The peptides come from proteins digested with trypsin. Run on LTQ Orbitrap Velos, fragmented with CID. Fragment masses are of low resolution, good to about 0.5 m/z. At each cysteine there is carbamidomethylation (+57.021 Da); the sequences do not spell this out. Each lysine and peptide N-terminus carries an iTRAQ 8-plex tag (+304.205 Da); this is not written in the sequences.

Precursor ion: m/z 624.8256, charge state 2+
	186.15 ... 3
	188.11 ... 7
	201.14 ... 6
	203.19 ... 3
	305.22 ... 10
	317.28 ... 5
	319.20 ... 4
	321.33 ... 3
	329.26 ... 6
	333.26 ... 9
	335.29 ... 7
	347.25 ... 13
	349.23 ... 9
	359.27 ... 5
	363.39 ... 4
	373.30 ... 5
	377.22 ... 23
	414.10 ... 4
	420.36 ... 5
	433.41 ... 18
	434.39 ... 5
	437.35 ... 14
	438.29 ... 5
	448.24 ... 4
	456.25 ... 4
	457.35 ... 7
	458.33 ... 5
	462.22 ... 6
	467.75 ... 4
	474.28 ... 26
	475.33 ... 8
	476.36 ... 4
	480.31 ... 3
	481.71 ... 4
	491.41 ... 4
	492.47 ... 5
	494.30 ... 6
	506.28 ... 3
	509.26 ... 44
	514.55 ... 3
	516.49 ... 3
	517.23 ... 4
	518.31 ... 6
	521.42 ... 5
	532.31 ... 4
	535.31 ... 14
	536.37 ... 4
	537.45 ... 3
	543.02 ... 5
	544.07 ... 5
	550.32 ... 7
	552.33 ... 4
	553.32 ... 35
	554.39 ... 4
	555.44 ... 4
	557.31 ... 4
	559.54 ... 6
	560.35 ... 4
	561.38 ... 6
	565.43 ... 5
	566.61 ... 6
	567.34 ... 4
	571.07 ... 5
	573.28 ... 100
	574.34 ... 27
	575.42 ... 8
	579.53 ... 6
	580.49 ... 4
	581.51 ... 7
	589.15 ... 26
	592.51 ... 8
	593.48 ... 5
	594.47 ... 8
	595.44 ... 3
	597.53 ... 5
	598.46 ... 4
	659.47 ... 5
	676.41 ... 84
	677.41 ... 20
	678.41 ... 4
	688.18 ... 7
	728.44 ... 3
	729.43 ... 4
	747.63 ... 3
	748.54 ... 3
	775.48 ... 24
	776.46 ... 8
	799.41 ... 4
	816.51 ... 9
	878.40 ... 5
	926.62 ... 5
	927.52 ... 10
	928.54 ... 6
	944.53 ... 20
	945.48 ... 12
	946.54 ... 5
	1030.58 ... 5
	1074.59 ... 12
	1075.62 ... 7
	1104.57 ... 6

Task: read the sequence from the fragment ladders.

Given a precursor m/z of 624.8256 and a charge of 2+, the neutral mass equals 1247.637 Da.

Stepping through the y ions from the C-terminus, beginning from water plus a proton (19.018):
y? 377.22: +358.20 = an unresolved gap
y? 474.28: +97.06 = P
y? 573.28: +99.00 = V
y? 816.51: +243.23 = maybe D + Q, or E + N, or G + W, or R + S; order not shown
Last y ion to whole peptide (MH+): 432.13 = Q with the terminal +304.21

Take a proton (1.007) as the start and read the b series from the N-terminus:
b1 433.41: +432.40 = Q with the terminal +304.21
b2 561.38: +127.97 = Q
b3 676.41: +115.03 = D
b4 775.48: +99.07 = V
b? 1074.59: +299.11 = maybe L/I + W; order not shown
Going from the last b ion to the whole peptide (MH+ minus water): 156.04 = R

The complement of y 377.22 lies 202.16 from b 1074.59: maybe A + M, or D + S, or T + T; order not shown

These steps get as far as QQDVP<202.16>R, leaving the gaps open.

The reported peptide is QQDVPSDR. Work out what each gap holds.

202.16 Da is SD, whose residues add up to 202.059.
Total: 1247.641 Da calculated, 1247.637 Da from the precursor.

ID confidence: 0.99
Annotation: y_3 377.22, b_1 433.41, b_1 iso1 434.39, y_4-H2O 456.25, y_4 474.28, y_4 iso1 475.33, b_2 561.38, y_5 573.28, y_5 iso1 574.34, b_3-NH3 659.47, b_3 676.41, b_3 iso1 677.41, b_4 775.48, b_4 iso1 776.46, y_7-NH3 799.41, y_7 816.51, b_7 1074.59, b_7 iso1 1075.62